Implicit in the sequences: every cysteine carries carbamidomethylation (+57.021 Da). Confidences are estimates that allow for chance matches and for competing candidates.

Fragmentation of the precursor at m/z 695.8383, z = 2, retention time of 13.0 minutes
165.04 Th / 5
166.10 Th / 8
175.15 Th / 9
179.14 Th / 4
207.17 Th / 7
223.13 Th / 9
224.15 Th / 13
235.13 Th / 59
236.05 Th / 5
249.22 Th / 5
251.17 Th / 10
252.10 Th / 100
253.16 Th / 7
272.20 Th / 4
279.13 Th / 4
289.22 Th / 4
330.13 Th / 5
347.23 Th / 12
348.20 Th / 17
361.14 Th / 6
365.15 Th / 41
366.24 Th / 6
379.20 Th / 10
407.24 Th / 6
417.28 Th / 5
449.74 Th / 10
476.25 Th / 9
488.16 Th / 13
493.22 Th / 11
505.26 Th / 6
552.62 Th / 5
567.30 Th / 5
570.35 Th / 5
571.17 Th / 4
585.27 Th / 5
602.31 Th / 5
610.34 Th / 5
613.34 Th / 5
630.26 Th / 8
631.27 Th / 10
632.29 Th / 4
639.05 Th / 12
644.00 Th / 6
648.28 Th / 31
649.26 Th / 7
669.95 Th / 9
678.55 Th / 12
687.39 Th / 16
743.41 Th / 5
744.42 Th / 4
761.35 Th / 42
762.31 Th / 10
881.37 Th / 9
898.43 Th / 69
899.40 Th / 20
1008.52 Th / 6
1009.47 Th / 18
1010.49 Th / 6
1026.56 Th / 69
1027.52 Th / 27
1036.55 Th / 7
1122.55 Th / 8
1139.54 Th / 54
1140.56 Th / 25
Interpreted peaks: 175.15 y1 +R | 289.22 y2 +N | 417.28 y3 +Q | 488.16 y4 +A | 648.28 y5 +C | 761.35 y6 +L | 898.43 y7 +H | 449.74 y7^2 | 1026.56 y8 +Q | 1139.54 y9 +L | 570.35 y9^2 | 639.05 y10^2 +H | 252.10 b2 +NH | 365.15 b3 +L | 493.22 b4 +Q | 630.26 b5 +H | 743.41 b6 +L | 272.20 y2-NH3 | 631.27 y5-NH3 | 881.37 y7-NH3 | 1008.52 y8-H2O | 1009.47 y8-NH3 | 1122.55 y9-NH3 | 235.13 b2-NH3 | 347.23 b3-H2O | 348.20 b3-NH3 | 476.25 b4-NH3 | 613.34 b5-NH3 | 224.15 a2 | 602.31 a5 | 366.24 b3+i | 632.29 y5-NH3+i | 649.26 y5+i | 762.31 y6+i | 899.40 y7+i | 1010.49 y8-NH3+i | 1027.52 y8+i | 1140.56 y9+i
ID: NHLQHLCAQNR (confidence 0.99)
Modifications: only the fixed ones
Molecular formula: C56H91N23O17S
Monoisotopic mass: 1389.6684 Da
Explained intensity: 81%
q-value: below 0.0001
Organism: Homo sapiens
Residues the ladder does not order: none

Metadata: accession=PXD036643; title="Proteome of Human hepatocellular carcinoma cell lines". Source species: Homo sapiens. Recorded for this sample: run type: fraction series; strain: HCCLM3; material: cultured cells; health: hepatocellular carcinoma; medium: DMEM with 10% fetal bovine serum; extract: whole-cell lysate tryptic peptides, high-pH reversed-phase fractionated; fraction: 4. enzyme=trypsin. Spectra were recorded on Q Exactive HF using HCD fragmentation. Fragments were measured at unit resolution, so match them within 0.5 m/z.